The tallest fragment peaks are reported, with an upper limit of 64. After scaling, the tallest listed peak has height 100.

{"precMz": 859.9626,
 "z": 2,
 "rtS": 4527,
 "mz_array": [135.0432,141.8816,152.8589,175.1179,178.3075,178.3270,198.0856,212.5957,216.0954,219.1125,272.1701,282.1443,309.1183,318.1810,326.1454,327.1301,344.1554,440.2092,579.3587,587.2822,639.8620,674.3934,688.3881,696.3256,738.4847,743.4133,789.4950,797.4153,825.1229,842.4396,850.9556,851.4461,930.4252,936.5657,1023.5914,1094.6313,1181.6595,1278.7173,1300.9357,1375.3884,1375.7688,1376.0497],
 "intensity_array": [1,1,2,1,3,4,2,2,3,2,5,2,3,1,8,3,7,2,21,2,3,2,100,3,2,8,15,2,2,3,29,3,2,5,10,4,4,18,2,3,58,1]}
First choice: QSQPPSASFPLPPIPR, probability 99%
Molecular formula: C79H123N21O22
Monoisotopic mass: 1717.9152 Da
Precursor error: -2.6 ppm
Backbone bonds with an ion: 11 of 15
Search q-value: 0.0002
Neutral mass: 1717.911 Da
Order taken from the database: Q1-S2, P10-L11, P12-I14
Ions assigned: 175.1179 [y1] | 198.0856 [b2-H2O] | 216.0954 [b2] | 272.1701 [y2] | 282.1443 [int. PPS] | 326.1454 [b3-H2O] | 327.1301 [b3-NH3] | 344.1554 [b3] | 440.2092 [int. PPSAS] | 579.3587 [y5] | 587.2822 [int. PPSASF] | 639.8620 [y12²⁺] | 688.3881 [y13²⁺] | 696.3256 [b7] | 743.4133 [y14-H2O²⁺] | 789.4950 [y7] | 850.9556 [parent-H2O²⁺] | 851.4461 [parent-NH3²⁺] | 930.4252 [b9] | 936.5657 [y8] | 1023.5914 [y9] | 1094.6313 [y10] | 1181.6595 [y11] | 1278.7173 [y12] | 1375.7688 [y13]

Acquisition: The study's record names Yarrowia lipolytica and Rhodotorula toruloides. Proteins were subjected to digestion with trypsin. Peptides were fragmented with HCD.